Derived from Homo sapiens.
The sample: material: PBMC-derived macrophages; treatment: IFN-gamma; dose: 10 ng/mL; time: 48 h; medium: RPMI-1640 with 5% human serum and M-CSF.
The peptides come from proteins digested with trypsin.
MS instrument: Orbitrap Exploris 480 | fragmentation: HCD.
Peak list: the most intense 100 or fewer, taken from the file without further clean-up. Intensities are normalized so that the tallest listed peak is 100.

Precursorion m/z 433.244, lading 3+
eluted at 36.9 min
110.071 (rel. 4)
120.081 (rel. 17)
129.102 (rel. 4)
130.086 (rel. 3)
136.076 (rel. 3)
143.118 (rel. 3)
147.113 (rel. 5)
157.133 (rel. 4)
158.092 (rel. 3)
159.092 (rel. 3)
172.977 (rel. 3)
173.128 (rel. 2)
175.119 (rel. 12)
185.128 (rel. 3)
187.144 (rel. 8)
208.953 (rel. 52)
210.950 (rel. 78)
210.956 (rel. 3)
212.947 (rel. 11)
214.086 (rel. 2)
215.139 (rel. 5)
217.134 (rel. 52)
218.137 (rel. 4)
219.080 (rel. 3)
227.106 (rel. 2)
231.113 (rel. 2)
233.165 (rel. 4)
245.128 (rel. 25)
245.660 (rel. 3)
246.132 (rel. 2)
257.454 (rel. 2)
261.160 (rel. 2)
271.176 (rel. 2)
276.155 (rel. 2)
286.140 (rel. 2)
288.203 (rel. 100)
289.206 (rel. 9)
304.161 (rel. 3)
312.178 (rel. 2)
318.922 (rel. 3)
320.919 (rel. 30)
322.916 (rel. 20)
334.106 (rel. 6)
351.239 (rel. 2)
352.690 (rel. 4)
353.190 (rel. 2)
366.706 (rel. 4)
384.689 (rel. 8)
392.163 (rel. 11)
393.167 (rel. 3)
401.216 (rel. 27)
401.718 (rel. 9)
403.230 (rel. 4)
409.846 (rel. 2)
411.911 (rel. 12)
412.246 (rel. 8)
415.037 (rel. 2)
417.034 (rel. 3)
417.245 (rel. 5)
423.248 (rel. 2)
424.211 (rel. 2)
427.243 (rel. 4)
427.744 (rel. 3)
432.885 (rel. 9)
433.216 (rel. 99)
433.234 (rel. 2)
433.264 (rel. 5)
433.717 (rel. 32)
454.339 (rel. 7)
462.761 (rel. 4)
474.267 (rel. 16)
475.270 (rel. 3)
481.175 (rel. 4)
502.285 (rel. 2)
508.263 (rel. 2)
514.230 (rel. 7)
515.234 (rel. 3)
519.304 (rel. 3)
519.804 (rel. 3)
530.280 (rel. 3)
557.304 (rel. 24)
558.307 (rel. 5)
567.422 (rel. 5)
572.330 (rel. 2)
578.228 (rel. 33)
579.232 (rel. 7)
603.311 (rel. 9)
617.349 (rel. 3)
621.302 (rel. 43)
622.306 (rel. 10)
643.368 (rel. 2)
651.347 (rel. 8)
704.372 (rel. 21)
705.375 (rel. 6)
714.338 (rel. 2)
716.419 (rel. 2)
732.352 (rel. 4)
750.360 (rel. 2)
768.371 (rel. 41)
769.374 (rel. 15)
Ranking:
1. M[+15.9949]LLAHVDLIEK: fairly high, 90%
PTMs: oxidation on M1; Molecular formula: C58H100N14O17S; Calculated mass: 1296.7112 Da; Share of listed intensity explained: 6%; Backbone bonds with an ion: 7 of 10; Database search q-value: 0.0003; From protein: DNA-directed RNA polymerases I, II, and III subunit RPABC5 (POLR2L, P62875); Protein's organism: Homo sapiens; Observed mass: 1296.710 Da; Stretches of unproven order: M1-L2, D7-I9
What each peak is:
mz,ion
411.911,p-CH4SO+++
412.246,p-CH4SO+++ isotope
147.113,y1
129.102,y1-H2O
462.761,y8++
110.071,immonium H
427.243,y7++
130.086,y1-NH3
519.304,y9++
617.349,y5
519.804,y9++ isotope
427.744,y7++ isotope
716.419,y6
276.155,y2